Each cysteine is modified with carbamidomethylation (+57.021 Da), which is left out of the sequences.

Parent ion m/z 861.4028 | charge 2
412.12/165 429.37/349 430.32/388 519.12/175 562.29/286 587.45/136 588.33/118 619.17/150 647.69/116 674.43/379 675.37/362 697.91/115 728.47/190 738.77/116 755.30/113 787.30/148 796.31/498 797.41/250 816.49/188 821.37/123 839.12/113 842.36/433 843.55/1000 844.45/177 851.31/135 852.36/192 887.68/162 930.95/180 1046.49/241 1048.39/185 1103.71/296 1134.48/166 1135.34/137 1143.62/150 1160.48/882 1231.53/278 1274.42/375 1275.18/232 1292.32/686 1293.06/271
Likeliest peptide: IVDYAGGN(+0.98)DAASGTPNAK
How sure: moderate
Alternatives: IVDYAGGNDAASGTPN(+0.98)AK [very weak]
Same sequence; the site is what is uncertain.
Ion assignments, taking the likeliest candidate: {"y4": 429.37, "y6": 587.45, "y7": 674.43, "y9": 816.49, "y11": 1046.49, "y12": 1103.71, "y13": 1160.48, "y14": 1231.53, "y15++": 697.91, "y16++": 755.30, "b5": 562.29, "b6": 619.17, "b11": 1048.39, "prec-H2O++": 852.36}

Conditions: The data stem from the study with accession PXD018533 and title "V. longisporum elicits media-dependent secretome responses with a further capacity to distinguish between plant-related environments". Derived from Verticillium longisporum. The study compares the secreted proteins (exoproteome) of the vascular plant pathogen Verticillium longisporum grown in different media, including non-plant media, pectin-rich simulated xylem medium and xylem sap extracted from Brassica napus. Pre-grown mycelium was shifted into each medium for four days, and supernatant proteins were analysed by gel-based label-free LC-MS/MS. Supernatant proteins precipitated with TCA/acetone, separated by 12% SDS-PAGE, lanes cut into ten slices, in-gel trypsin digestion; C18 PepMap nano-LC with LTQ Velos Pro MS/MS; Proteome Discoverer Sequest/Mascot search, spectral counting. Sample details: strain: Vl43; material: culture supernatant (exoproteome); medium: simulated xylem medium; time: 4 days in test medium after 4 days pre-culture. Digestion: trypsin. The mass spectrometer used was LTQ Orbitrap Velos, with CID as the fragmentation method. Fragment tolerance: 0.5 m/z.